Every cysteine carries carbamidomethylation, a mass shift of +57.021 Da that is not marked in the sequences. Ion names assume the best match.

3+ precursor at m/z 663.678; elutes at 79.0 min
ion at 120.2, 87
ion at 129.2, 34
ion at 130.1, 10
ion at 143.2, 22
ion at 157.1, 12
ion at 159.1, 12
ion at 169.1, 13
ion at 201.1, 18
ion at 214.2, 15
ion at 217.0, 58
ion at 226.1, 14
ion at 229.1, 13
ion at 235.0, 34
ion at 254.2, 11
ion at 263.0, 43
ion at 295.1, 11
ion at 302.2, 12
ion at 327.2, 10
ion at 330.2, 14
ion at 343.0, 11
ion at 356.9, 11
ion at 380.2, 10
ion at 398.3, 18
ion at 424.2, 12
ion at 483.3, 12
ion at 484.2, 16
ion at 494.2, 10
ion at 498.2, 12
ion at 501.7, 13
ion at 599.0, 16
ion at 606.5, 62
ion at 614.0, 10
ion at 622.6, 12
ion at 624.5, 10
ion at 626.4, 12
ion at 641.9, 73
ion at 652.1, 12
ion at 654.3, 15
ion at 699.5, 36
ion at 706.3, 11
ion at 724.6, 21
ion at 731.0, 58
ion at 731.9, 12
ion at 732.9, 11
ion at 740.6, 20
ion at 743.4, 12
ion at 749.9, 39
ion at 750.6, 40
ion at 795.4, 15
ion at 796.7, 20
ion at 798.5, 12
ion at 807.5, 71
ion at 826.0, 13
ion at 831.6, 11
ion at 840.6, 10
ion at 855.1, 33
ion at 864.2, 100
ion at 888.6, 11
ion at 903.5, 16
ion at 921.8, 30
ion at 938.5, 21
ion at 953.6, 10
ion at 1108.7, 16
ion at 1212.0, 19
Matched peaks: 120.2 imm(F), 129.2 y1-H2O, 235.0 a2, 263.0 b2, 483.3 y4-H2O, 484.2 y4-NH3, 606.5 y10 2+, 641.9 y11 2+, 699.5 y12 2+, 749.9 y13 2+, 807.5 y14 2+, 840.6 y7-NH3, 864.2 y15 2+, 921.8 y16 2+ or b16 2+
Top candidate: FDLDTDAPQEKLDQLLK (high, 99%)
PTMs: none
Formula: C88H141N21O31
Intensity explained: 44%
Cleavages seen: 6 of 16
Residues the ladder does not order: F1-D2, P8-K17

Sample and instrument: The sample was sourced from Methylorubrum extorquens PA1. Proteins were cut into peptides with trypsin. These are HCD spectra acquired on Orbitrap Fusion. The fragment scans are low resolution (about ±0.5 m/z).